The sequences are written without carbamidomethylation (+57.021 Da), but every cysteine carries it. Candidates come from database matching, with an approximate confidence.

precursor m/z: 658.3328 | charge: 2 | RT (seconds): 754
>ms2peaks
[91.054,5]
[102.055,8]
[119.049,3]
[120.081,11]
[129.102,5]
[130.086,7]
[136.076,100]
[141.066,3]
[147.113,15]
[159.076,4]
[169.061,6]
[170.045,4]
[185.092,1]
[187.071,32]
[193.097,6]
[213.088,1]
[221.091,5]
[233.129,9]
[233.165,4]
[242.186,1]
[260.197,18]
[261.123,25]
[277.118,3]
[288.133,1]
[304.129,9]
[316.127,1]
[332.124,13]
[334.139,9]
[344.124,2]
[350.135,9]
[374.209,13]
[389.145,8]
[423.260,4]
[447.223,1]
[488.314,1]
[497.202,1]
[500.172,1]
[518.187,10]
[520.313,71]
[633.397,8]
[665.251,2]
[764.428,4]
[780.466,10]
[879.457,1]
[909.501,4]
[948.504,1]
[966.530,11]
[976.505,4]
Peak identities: 136.08 [imm. Y], 520.31 [y4], 187.07 [b2], 261.12 [internal-PY], 260.20 [y2], 147.11 [y1], 332.12 [b3-H2O], 374.21 [internal-IPY], 966.53 [y8], 120.08 [imm. F], 518.19 [b5-H2O], 780.47 [y6], 233.13 [internal-PY-CO], 334.14 [internal-GEF], 350.14 [b3], 389.15 [b4-H2O], 633.40 [y5], 102.06 [a1], 130.09 [y1-NH3], 169.06 [b2-H2O], 193.10 [internal-GY-CO], 221.09 [internal-GY], 129.10 [y1-H2O], 159.08 [a2], 423.26 [y3], 909.50 [y7], 277.12 [internal-EF], 665.25 [b6-H2O], 447.22 [internal-GEFI], 316.13 [internal-GEF-H2O], 497.20 [internal-YGEF], 242.19 [y2-H2O]
Call: EGYGEFIPYIK
Assignment confidence: 99%
Monoisotopic mass: 1314.6496 Da
Intensity explained: 91%
Cleavages seen: 9 of 10
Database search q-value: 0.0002
From protein: Peptide methionine sulfoxide reductase MsrA/MsrB (msrAB, O25011)
Protein positions: 335-345
Measured neutral mass: 1314.651 Da
Residues whose order the peaks leave open: E1-G2

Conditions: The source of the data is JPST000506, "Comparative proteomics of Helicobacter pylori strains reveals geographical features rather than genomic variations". Sample conditions: organism: Helicobacter pylori. Cleavage enzyme: trypsin.